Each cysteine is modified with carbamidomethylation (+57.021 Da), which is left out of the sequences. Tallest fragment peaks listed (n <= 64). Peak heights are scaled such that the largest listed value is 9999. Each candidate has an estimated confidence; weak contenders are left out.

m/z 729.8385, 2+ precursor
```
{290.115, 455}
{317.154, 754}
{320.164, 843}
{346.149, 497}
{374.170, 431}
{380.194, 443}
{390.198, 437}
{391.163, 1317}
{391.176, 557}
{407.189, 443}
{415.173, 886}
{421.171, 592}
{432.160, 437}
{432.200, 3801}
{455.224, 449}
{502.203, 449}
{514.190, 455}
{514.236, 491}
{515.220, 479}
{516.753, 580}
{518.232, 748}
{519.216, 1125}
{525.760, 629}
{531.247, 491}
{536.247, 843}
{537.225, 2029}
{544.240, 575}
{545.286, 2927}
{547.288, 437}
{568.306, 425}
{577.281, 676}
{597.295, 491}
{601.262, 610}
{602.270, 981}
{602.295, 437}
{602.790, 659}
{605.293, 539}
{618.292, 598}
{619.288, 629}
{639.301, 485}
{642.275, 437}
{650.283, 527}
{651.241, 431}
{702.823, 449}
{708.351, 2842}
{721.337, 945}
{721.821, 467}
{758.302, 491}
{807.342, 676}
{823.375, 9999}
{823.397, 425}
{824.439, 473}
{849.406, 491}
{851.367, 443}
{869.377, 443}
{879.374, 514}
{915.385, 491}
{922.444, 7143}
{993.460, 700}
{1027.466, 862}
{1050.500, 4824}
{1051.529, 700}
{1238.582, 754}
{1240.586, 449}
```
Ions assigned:
432.200,y3
545.286,y4
708.351,y5
823.375,y6
922.444,y7
1050.500,y8
525.760,y8(2+)
1238.582,y10
537.225,b5
1027.466,b9
415.173,y3-NH3
516.753,y8-H2O(2+)
290.115,b3-H2O
391.163,b4-H2O
519.216,b5-H2O
618.292,b6-H2O
Likeliest peptide: GYSTQVDYLPCR
Certainty: 0.99
Calculated monoisotopic mass: 1457.6609 Da
Precursor mass error: +1.0 ppm
Share of listed intensity explained: 61%
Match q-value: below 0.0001
Observed mass: 1457.662 Da

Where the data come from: The protease used was trypsin. Acquisition instrument: timsTOF Pro.